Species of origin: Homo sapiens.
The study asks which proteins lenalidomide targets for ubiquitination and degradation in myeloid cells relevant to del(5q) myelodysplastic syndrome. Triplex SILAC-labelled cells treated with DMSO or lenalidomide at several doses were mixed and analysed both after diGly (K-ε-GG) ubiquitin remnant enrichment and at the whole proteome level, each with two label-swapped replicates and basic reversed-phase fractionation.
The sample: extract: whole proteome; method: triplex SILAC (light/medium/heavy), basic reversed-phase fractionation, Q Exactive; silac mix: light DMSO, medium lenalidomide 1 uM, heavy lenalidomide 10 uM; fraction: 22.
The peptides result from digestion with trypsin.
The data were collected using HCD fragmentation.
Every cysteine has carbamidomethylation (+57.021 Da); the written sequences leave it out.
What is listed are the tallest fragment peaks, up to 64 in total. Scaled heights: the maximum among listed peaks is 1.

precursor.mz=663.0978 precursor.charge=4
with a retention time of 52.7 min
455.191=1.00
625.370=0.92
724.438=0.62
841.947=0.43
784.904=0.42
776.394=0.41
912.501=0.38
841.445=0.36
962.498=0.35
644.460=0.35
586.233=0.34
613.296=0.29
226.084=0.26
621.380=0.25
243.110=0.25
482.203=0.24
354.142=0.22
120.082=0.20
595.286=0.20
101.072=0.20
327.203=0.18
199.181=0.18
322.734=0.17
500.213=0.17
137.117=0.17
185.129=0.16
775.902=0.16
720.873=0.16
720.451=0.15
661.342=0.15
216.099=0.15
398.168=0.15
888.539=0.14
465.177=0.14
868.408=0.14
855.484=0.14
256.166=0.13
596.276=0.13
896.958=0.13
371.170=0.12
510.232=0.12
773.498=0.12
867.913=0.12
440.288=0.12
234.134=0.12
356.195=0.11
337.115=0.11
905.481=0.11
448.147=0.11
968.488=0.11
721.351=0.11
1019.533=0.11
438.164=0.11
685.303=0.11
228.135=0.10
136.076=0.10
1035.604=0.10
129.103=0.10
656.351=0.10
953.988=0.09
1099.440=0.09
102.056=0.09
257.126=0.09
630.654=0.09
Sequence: ENQQIINQIQESHAEIIQEKEK
Confidence: high
Modified residues: none
Chemical formula: C112H185N33O41
Calculated monoisotopic mass: 2648.3406 Da
Error: +8.1 ppm
Intensity explained: 39%
Backbone bonds with an ion: 8 of 21
Organism: Homo sapiens
Stretches of unproven order: E1-Q4, S12-K22
Interpreted peaks:
841.947 y14++ 13C
784.904 y13++
776.394 y13-NH3++
841.445 y14++
962.498 y16++
613.296 b5+
226.084 b2-H2O+
482.203 b4-H2O+
354.142 b3-H2O+
595.286 b5-H2O+
101.072 imm. Q
500.213 b4+
775.902 y13-H2O++
720.873 y12++
216.099 a2+
596.276 b5-NH3+
896.958 y15-NH3++
371.170 internal NQQ
356.195 internal INQ
905.481 y15++
968.488 b8+
129.103 y1-H2O+
656.351 y11++
953.988 y16-NH3++
102.056 a1+